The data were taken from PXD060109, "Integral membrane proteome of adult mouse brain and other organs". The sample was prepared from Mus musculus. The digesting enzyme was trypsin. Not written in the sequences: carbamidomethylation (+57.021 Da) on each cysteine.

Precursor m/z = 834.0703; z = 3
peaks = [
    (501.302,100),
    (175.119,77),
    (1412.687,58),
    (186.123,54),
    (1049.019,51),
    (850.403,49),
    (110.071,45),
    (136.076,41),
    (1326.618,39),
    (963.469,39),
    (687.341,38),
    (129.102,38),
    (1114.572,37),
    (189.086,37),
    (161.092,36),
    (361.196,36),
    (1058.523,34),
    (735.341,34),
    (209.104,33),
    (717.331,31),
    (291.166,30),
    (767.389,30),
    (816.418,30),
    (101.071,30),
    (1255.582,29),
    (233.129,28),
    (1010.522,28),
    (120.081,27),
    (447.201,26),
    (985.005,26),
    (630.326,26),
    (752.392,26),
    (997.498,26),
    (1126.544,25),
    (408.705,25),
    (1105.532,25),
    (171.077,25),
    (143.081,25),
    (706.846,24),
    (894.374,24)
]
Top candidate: STSQGAQTSLHCALAEDLEPLSGK
Estimated confidence: good, 90%
Mods: only the fixed ones | Elemental formula: C103H170N30O40S | Error: -0.8 ppm | Bond coverage: 5 of 23 | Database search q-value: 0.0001 | Source protein: Retinol dehydrogenase 12 (Rdh12, Q8BYK4) | Residues whose order the peaks leave open: S1-T2, S3-Q4, G5-L14, A15-E19, P20-L21, S22-K24
Peak assignments:
501.302 y5
186.123 y2-H2O
1049.019 y20^2
110.071 Imm-H
129.102 y1-H2O
189.086 b2
161.092 a2
1058.523 y10
291.166 y3
101.071 Imm-Q
1105.532 b21^2
171.077 b2-H2O